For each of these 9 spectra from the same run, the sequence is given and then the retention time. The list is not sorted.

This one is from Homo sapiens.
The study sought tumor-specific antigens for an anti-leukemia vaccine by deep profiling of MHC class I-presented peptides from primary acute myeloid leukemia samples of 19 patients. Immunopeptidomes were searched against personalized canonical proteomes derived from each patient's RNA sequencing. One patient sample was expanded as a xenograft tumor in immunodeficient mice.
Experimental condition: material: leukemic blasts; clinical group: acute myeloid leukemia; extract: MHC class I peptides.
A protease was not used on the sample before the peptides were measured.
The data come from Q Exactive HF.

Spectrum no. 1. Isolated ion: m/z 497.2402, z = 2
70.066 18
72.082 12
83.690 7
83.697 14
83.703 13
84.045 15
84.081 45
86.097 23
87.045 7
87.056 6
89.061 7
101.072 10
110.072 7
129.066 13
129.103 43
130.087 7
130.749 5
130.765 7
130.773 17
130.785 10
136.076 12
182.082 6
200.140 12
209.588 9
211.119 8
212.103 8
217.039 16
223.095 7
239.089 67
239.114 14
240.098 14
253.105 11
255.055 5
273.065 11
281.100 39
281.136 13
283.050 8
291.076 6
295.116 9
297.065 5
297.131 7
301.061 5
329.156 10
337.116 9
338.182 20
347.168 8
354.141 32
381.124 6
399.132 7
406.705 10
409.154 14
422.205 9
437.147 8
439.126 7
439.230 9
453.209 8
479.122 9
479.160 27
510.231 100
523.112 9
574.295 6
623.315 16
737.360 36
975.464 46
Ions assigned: y1 +Y at 182.082; y2 +R at 338.182; y3 +D at 453.209; y4 +G at 510.231; y5 +I at 623.315; y6 +N at 737.360; b7(2+) at 406.705; b2-18 at 239.114; b2-17 at 240.098; b3-17 at 354.141; a1 at 101.072; int(GDR) at 329.156; imm. Q-17 at 84.045; imm. L/I at 86.097; imm. N at 87.056; imm. Y at 136.076
Possible peptides:
- QQNIGDRY - 0.99
RT: 27.8 min

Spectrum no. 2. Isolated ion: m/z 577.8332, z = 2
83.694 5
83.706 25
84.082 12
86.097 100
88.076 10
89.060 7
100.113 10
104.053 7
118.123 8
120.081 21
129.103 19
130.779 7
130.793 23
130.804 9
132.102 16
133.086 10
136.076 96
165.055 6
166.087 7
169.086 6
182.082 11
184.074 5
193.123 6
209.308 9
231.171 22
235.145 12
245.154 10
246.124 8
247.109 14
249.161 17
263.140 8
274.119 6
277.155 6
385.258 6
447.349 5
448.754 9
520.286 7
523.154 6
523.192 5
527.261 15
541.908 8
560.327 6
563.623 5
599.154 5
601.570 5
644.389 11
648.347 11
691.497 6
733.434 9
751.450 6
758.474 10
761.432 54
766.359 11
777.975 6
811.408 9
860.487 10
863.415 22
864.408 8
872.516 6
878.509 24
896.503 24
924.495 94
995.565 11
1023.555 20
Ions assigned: y1 +L at 132.102; y2 +V at 231.171; y7 at 878.509; b2 +LY at 277.155; b4 +SR at 520.286; b5 +Q at 648.347; b6 +L at 761.432; b7 +Y at 924.495; b8 +V at 1023.555; a2 at 249.161; a6 at 733.434; a7 at 896.503; a8 at 995.565; int(YV-28) at 235.145; int(YV) at 263.140; imm. L/I at 86.097; imm. Y at 136.076
Possible peptides:
- LYSRQLYVL - 0.99
RT: 81.1 min

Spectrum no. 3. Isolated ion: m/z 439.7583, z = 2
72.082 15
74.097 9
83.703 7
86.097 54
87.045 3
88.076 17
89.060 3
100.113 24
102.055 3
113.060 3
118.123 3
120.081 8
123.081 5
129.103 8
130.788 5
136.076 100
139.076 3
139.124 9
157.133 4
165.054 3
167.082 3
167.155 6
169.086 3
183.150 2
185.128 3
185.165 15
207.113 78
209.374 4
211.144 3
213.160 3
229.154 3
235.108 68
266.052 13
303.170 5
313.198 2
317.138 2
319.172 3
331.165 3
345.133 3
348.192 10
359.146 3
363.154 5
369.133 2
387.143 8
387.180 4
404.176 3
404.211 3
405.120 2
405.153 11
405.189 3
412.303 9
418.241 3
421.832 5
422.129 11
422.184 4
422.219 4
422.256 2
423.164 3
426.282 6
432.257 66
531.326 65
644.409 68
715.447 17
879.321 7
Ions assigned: y4 at 432.257; y5 +V at 531.326; y6 +L at 644.409; y7 +A at 715.447; b2 +YA at 235.108; b3 +L at 348.192; a2 at 207.113; int(AL-28) at 157.133; int(AL) at 185.128; int(LV-28) at 185.165; int(LV) at 213.160; int(VGR) at 313.198; int(LVGR) at 426.282; imm. V at 72.082; imm. L/I at 86.097; imm. Y at 136.076
Possible peptides:
- YALVGRSL - 0.98
RT: 62.6 min

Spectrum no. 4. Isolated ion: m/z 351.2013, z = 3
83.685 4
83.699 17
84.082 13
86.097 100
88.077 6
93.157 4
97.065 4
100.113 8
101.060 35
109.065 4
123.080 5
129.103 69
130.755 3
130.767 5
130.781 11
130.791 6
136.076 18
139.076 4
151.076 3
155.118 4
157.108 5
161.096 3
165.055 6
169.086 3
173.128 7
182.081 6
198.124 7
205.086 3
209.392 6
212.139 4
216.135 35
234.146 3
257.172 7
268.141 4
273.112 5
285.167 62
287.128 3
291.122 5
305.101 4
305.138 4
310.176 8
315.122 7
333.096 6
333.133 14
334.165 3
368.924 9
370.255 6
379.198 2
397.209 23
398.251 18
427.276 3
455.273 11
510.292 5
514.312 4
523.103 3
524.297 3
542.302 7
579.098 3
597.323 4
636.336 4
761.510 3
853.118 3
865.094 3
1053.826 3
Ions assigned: y1 +Y at 182.081; y2 +K at 310.176; y3 +S at 397.209; y4 +L at 510.292; y5 +S at 597.323; b2 +RQ at 285.167; b3 +L at 398.251; b4 +G at 455.273; b5 +S at 542.302; y3-18 at 379.198; y6-18 at 636.336; b2-17 at 268.141; b5-18 at 524.297; a2 at 257.172; a3 at 370.255; a4 at 427.276; a5 at 514.312; int(SK-18) at 198.124; int(SK) at 216.135; imm. K-17 at 84.082; imm. L/I at 86.097; imm. Y at 136.076
Possible peptides:
- RQLGSLSKY - 0.99
RT: 39.7 min

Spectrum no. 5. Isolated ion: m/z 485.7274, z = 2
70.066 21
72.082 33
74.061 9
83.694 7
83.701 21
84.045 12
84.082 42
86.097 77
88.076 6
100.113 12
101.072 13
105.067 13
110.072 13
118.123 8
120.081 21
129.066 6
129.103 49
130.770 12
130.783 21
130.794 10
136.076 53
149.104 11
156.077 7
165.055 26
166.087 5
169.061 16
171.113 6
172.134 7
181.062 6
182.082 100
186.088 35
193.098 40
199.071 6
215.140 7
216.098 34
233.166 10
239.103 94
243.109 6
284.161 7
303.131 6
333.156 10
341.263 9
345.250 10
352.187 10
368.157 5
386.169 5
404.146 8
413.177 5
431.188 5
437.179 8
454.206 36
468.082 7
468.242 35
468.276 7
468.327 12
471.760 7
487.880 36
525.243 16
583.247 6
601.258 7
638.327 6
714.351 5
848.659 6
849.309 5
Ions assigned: y1 +Y at 182.082; y2 +G at 239.103; y3 +L at 352.187; b2 +SQ at 216.098; b3 +S at 303.131; b4 +Q at 431.188; b2-17 at 199.071; b4-18 at 413.177; b6-18 at 601.258; b7-18 at 714.351; imm. T at 74.061; imm. Q-17 at 84.045; imm. L/I at 86.097; imm. Q at 101.072; imm. Y at 136.076
Possible peptides:
- SQSQSTLGY - 0.99
RT: 38.1 min

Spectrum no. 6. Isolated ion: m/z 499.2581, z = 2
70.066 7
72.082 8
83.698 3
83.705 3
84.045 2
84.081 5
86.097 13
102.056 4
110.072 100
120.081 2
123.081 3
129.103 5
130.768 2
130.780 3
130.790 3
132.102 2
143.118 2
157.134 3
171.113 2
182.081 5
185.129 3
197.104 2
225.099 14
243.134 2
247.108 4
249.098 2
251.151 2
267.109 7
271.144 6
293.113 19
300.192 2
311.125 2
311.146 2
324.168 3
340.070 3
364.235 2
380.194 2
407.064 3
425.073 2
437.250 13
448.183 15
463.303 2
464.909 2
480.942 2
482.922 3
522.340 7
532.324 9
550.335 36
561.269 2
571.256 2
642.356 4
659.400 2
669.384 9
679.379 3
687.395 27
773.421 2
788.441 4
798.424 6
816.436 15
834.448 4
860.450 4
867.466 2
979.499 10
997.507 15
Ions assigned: y1 +Y at 182.081; y2 +E at 311.125; y3 +H at 448.183; y4 +I at 561.269; y6 +VL at 773.421; y7 +S at 860.450; b2 +HS at 225.099; b3 +V at 324.168; b4 +L at 437.250; b5 +I at 550.335; b6 +H at 687.395; b7 +E at 816.436; y2-18 at 293.113; b5-18 at 532.324; b6-18 at 669.384; b7-18 at 798.424; a2 at 197.104; a5 at 522.340; a6 at 659.400; a7 at 788.441; precursor at 997.507; int(HE-18) at 249.098; int(IH) at 251.151; int(HE) at 267.109; int(SVL) at 300.192; int(LIH) at 364.235; int(IHE) at 380.194; int(VLIH) at 463.303; imm. V at 72.082; imm. E-18 at 84.045; imm. L/I at 86.097; imm. E at 102.056; imm. H at 110.072
Possible peptides:
- HSVLIHEY - 0.99
RT: 43.9 min

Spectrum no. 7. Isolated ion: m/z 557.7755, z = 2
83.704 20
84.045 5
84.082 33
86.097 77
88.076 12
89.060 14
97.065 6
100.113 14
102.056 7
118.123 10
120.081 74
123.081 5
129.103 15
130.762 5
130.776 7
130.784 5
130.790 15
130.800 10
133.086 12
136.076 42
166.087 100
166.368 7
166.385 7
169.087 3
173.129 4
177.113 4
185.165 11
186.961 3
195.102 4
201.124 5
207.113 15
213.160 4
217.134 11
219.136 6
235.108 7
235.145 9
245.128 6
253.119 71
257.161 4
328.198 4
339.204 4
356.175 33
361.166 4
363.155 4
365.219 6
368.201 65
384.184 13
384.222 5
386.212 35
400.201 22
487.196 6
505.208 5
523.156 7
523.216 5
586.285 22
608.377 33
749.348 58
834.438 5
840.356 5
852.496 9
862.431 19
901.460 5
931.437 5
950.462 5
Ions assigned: y1 +F at 166.087; y2 +S at 253.119; b2 +KQ at 257.161; b3 +A at 328.198; b5 +EE at 586.285; b6 +Y at 749.348; b7 +L at 862.431; y2-18 at 235.108; a7 at 834.438; int(LS-28) at 173.129; int(LS) at 201.124; imm. E-18 at 84.045; imm. K-17 at 84.082; imm. L/I at 86.097; imm. E at 102.056; imm. F at 120.081; imm. Y at 136.076
Possible peptides:
- KQAEEYLSF - 0.99
RT: 74.6 min

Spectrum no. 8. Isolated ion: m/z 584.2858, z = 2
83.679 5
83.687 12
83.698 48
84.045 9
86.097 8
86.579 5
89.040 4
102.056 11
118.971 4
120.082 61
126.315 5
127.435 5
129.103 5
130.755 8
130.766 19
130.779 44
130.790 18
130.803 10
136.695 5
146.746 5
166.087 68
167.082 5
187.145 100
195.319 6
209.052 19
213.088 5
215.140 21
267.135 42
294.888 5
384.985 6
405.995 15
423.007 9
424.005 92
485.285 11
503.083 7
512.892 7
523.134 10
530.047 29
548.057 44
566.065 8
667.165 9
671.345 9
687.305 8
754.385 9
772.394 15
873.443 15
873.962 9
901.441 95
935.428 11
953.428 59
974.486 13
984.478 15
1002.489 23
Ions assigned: y1 +F at 166.087; y2 +T at 267.135; y8 at 953.428; b2 +TL at 215.140; b4 +NR at 485.285; b6 +EG at 671.345; b7 +T at 772.394; b8 +E at 901.441; b9 +T at 1002.489; y8-18 at 935.428; b7-18 at 754.385; b9-18 at 984.478; a2 at 187.145; a8 at 873.443; imm. E-18 at 84.045; imm. L/I at 86.097; imm. E at 102.056; imm. F at 120.082
Possible peptides:
- TLNREGTETF - 0.99
RT: 42.8 min

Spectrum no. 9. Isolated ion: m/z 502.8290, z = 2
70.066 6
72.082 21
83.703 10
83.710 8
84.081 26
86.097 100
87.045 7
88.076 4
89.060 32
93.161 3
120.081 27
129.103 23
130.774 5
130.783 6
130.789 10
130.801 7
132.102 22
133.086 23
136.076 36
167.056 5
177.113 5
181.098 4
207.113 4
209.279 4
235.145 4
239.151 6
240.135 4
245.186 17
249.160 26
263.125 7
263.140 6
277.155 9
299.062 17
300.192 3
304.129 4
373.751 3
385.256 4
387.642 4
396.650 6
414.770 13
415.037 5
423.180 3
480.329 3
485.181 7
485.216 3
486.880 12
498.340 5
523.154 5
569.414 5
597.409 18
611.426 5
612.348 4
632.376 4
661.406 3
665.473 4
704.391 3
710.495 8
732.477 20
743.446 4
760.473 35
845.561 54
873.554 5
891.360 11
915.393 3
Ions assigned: y1 +L at 132.102; y2 +I at 245.186; b3 +KQK at 385.256; b4 +L at 498.340; b5 +V at 597.409; b6 +Y at 760.473; b7 +I at 873.554; b2-18 at 239.151; b2-17 at 240.135; b4-18 at 480.329; b6-17 at 743.446; a5 at 569.414; a6 at 732.477; a7 at 845.561; imm. V at 72.082; imm. K-17 at 84.081; imm. L/I at 86.097; imm. Y at 136.076
Possible peptides:
- KQKLVYIL - 0.99
RT: 73.0 min